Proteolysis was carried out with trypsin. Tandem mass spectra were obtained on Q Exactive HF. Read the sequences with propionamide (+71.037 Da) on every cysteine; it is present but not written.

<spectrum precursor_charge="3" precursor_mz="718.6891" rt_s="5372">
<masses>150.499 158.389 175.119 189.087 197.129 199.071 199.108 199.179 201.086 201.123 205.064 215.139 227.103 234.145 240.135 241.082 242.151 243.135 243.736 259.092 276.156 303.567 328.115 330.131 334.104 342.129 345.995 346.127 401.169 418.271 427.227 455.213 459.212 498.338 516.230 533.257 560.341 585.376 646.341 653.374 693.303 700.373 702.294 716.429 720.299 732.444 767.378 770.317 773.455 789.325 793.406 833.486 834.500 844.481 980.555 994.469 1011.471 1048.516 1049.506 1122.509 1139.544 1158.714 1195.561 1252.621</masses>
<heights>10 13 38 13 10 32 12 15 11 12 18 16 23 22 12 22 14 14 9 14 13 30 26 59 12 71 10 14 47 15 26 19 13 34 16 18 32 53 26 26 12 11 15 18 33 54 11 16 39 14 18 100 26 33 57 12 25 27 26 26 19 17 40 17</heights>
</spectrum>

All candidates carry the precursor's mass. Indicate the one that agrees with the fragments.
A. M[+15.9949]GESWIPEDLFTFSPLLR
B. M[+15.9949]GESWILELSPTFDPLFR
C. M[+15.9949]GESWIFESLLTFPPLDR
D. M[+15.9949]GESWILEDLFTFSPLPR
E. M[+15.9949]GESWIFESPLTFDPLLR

M[+15.9949]GESWIPEDLFTFSPLLR, labeled A. Matched b and y ions by option: 9 for A, 4 for B, 4 for C, 4 for D and 5 for E.

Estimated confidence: firm
Peak identities:
y1 175.119
y4 498.338
y5 585.376
y6 732.444
y7 833.486
y8 980.555
b2 205.064
b3 334.104
b6 720.299
b6-H2O 702.294
int. PED 342.129
int. IPED 455.213